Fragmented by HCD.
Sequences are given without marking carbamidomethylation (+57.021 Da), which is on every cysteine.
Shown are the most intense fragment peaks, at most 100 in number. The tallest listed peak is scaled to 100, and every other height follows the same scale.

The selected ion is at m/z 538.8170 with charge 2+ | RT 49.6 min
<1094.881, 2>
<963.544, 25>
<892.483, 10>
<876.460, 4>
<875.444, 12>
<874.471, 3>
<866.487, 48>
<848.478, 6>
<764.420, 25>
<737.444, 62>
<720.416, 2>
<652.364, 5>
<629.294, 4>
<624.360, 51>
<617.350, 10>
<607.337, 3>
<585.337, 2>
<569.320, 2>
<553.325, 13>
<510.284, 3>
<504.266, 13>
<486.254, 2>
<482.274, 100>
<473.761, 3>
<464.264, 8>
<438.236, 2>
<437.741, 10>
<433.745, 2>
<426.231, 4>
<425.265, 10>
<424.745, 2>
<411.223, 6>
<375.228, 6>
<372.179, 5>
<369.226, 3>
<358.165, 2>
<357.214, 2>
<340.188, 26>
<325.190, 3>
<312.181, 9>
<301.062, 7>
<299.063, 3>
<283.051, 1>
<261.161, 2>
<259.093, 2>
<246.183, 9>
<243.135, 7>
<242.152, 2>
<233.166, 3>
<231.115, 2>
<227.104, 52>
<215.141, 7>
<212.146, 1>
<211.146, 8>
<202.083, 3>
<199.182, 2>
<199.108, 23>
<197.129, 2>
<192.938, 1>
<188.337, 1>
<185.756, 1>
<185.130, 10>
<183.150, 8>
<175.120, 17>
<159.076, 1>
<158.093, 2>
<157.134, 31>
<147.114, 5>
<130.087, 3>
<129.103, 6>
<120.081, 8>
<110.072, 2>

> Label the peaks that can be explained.
immonium H = 110.072, int IA-CO = 157.134, y1-NH3 = 158.093, y1 = 175.120, a2 = 183.150, int IA = 185.130, int PE-CO = 199.108, b2 = 211.146, int EI-CO = 215.141, int PE = 227.104, int QL = 242.152, int EI = 243.135, y2 = 312.181, b3 = 340.188, y6++ = 369.226, int PEIA = 411.223, y7-H2O++ = 424.745, y3 = 425.265, y7++ = 433.745, y8-NH3++ = 473.761, y8++ = 482.274, y4 = 553.325, y5-NH3 = 607.337, y5 = 624.360, b6 = 652.364, y6-NH3 = 720.416, y6 = 737.444, y7-H2O = 848.478, y7 = 866.487, y8 = 963.544

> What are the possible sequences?
1. IPEIAQLHR - high, 99%